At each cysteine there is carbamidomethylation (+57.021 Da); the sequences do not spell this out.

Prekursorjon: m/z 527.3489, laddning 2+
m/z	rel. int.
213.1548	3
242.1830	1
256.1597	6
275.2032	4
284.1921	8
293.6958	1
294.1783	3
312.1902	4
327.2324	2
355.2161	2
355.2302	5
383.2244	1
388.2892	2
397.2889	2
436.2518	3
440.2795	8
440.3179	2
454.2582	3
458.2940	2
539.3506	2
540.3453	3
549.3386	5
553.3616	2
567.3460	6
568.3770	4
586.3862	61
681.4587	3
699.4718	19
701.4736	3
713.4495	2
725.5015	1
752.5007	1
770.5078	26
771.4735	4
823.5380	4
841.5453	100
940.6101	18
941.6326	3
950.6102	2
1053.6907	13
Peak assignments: y2 (275.20); y3 (388.29); y5 (586.39); y5^2 (293.70); y6 (699.47); y7 (770.51); y8 (841.55); y9 (940.61); b2 (213.15); b3 (284.19); b4 (355.23); y5-18 (568.38); y6-18 (681.46); y7-18 (752.50); y8-18 (823.54); precursor (1053.69); internal IK (242.18); internal LPT-18 (294.18); internal LPT (312.19); internal ALPT (383.22); internal PTIK (440.28)
Hits:
1) LVAALPTIKK [confident]
Modifications: none
Elemental formula: C50H92N12O12
Precursor error: -11.9 ppm
Explained intensity: 85%
Cleavages seen: 7 of 9
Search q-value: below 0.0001
Observed mass: 1052.683 Da

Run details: The digestion used trypsin.